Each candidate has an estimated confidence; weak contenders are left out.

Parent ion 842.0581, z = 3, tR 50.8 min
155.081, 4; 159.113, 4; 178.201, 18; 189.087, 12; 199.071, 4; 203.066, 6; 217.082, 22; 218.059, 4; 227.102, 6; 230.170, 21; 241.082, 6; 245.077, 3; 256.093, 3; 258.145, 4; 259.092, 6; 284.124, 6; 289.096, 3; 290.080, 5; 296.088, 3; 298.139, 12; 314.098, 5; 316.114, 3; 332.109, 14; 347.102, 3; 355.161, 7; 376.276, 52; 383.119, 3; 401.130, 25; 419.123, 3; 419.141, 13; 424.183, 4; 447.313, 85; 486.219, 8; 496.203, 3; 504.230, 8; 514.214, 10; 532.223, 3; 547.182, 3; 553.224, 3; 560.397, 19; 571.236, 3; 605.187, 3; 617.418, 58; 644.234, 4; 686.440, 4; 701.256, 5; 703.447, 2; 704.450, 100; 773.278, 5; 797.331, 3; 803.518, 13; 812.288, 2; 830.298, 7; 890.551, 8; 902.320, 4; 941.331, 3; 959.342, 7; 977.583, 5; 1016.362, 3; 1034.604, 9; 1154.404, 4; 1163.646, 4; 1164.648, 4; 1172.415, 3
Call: SEDSIGPEAGC(cam)EEEGSSVSGLAK(tmt) (secure)
Molecular formula: C99[13C]4H167N26[15N]O44S
Theoretical neutral mass: 2523.1485 Da
Matched intensity: 86%
Bonds covered: 14 of 22
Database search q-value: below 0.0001
Source protein: Clustered mitochondria protein homolog (Cluh, Q5SW19)
Residues: 655-677
Residues the ladder does not order: S1-E2, G6-E13
Peak labels:
155.081, 4 = GP internal; 159.113, 4 = unassigned; 178.201, 18 = unassigned; 189.087, 12 = a2+; 199.071, 4 = b2-H2O+; 203.066, 6 = DS internal; 217.082, 22 = b2+; 218.059, 4 = GC(cam) internal; 227.102, 6 = PE internal; 230.170, 21 = whole tag; 241.082, 6 = EE-H2O internal; 245.077, 3 = ED internal; 256.093, 3 = unassigned; 258.145, 4 = SIG internal; 259.092, 6 = EE internal; 284.124, 6 = GPE internal; 289.096, 3 = AGC(cam) internal; 290.080, 5 = C(cam)E internal; 296.088, 3 = unassigned; 298.139, 12 = PEA internal; 314.098, 5 = b3-H2O+; 316.114, 3 = EEG internal; 332.109, 14 = b3+; 347.102, 3 = GC(cam)E internal; 355.161, 7 = GPEA internal; 376.276, 52 = y1+; 383.119, 3 = unassigned; 401.130, 25 = b4-H2O+; 419.123, 3 = C(cam)EE internal; 419.141, 13 = b4+; 424.183, 4 = unassigned; 447.313, 85 = y2+; 486.219, 8 = unassigned; 496.203, 3 = unassigned; 504.230, 8 = a5+; 514.214, 10 = b5-H2O+; 532.223, 3 = b5+; 547.182, 3 = unassigned; 553.224, 3 = unassigned; 560.397, 19 = y3+; 571.236, 3 = b6-H2O+; 605.187, 3 = unassigned; 617.418, 58 = y4+; 644.234, 4 = PEAGC(cam)E internal; 686.440, 4 = y5-H2O+; 701.256, 5 = unassigned; 703.447, 2 = unassigned; 704.450, 100 = y5+; 773.278, 5 = unassigned; 797.331, 3 = b8-H2O+; 803.518, 13 = y6+; 812.288, 2 = unassigned; 830.298, 7 = unassigned; 890.551, 8 = y7+; 902.320, 4 = unassigned; 941.331, 3 = unassigned; 959.342, 7 = unassigned; 977.583, 5 = y8+; 1016.362, 3 = unassigned; 1034.604, 9 = y9+; 1154.404, 4 = unassigned; 1163.646, 4 = y10+; 1164.648, 4 = y10+ 13C; 1172.415, 3 = unassigned

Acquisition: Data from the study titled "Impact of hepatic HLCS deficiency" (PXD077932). The origin of the sample is Mus musculus. Recorded for this sample: run type: fraction series; material: liver; genotype: Hlcs floxed; time: 24 h fasted; tmt mix: eGFP-injected control and iCre-injected Hlcs liver knockout; fraction: 13. The protease used was trypsin. Fragmentation was carried out by HCD, with Orbitrap Fusion Lumos as the instrument.